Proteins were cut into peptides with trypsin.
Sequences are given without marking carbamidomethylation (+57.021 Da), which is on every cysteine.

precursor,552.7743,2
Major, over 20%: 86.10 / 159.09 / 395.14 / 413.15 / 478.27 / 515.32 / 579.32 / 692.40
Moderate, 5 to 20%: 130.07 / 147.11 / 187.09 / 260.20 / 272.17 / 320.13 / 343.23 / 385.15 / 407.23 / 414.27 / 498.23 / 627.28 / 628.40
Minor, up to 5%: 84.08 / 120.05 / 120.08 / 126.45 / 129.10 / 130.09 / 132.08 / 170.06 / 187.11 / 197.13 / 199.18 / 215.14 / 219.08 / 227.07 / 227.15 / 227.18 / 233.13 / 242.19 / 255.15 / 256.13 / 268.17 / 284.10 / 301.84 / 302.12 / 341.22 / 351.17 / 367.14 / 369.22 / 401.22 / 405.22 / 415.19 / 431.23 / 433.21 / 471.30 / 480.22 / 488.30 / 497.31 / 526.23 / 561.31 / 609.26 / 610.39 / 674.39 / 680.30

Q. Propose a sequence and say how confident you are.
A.
  [Gln->pyro-Glu]-QDWITAM[Oxidation]IK: confident, 99%

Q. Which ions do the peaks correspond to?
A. 84.08 imm(K-NH3), 86.10 imm(L/I), 129.10 y(1)-H2O, 130.09 y(1)-NH3, 147.11 y(1), 159.09 imm(W), 197.13 int. IT-H2O, 215.14 int. IT, 219.08 int. AM[Oxidation], 227.07 b(2), 242.19 y(2)-H2O, 260.20 y(2), 302.12 int. DW, 320.13 int. TAM[Oxidation], 343.23 y(3)-CH4SO, 385.15 a(3), 395.14 b(3)-H2O, 401.22 int. WIT, 407.23 y(3), 413.15 b(3), 414.27 y(4)-CH4SO, 431.23 y(7)-NH3++, 433.21 int. ITAM[Oxidation], 478.27 y(4), 498.23 a(4), 515.32 y(5)-CH4SO, 526.23 b(4), 561.31 y(5)-H2O, 579.32 y(5), 609.26 b(5)-H2O, 627.28 b(5), 628.40 y(6)-CH4SO, 674.39 y(6)-H2O, 692.40 y(6)

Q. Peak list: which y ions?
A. y1, y2, y3, y4, y5 and y6.